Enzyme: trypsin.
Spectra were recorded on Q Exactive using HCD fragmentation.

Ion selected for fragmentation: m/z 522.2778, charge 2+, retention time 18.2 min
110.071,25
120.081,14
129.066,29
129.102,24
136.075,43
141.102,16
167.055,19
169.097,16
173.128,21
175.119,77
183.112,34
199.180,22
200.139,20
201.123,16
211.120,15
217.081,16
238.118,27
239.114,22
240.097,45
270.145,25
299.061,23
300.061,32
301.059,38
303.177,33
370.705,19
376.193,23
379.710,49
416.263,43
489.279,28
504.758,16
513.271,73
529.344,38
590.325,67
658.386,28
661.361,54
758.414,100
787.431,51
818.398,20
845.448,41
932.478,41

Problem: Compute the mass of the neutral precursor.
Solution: Applying (m/z − 1.00728) × 2 yields 1042.541 Da.

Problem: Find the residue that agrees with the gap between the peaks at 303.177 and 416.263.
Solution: A gap of 113.086 fits leucine or isoleucine (L/I), residue mass 113.084.

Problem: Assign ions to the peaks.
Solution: y1 at 175.119, y2 at 303.177, y3 at 416.263, y4 at 529.344, y5 at 658.386, y6 at 787.431, b2-H2O at 239.114, b2-NH3 at 240.097, p-H2O 2+ at 513.271

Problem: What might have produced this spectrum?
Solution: QQEELLQR, high, 99%

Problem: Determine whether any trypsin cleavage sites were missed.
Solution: None were missed.